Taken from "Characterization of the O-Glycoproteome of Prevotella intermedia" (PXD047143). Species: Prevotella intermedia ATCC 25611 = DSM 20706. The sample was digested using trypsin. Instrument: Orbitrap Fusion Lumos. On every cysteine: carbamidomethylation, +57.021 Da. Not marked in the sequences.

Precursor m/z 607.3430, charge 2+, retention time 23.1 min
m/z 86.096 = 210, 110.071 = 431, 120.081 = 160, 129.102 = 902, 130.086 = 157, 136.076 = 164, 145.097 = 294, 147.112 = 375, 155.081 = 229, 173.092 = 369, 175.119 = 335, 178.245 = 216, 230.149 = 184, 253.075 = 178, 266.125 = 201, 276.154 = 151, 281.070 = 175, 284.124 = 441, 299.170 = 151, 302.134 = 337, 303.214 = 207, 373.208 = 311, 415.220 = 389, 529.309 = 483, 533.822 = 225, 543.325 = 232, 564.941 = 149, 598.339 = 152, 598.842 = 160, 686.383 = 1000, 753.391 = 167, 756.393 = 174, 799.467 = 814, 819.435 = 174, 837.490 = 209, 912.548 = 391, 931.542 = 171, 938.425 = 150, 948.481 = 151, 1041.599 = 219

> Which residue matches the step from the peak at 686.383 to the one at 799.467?
The gap is 113.084, which matches leucine or isoleucine (L/I), residue mass 113.084.

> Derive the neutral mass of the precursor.
1212.671 Da, which is the difference m/z − 1.00728 multiplied by 2.

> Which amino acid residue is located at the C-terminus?
Lysine, symbol K.

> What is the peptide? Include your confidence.
ATELLGQKPEK - 0.99

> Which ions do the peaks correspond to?
86.096 is immonium L/I, 129.102 is y1-18, 130.086 is y1-17, 145.097 is a2, 147.112 is y1, 155.081 is b2-18, 173.092 is b2, 276.154 is y2, 284.124 is b3-18, 299.170 is LGQ internal, 302.134 is b3, 373.208 is y3, 415.220 is b4, 598.339 is prec-18^2, 598.842 is prec-18^2+i, 686.383 is y6, 799.467 is y7, 912.548 is y8, 1041.599 is y9

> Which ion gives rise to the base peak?
That peak, m/z 686.383, is y6: the last 6 residues (GQKPEK), charge 1+.

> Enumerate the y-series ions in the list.
y1, y2, y3, y6, y7, y8 and y9.

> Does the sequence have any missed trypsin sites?
Missed sites: 0.

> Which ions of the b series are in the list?
b2, b3 and b4.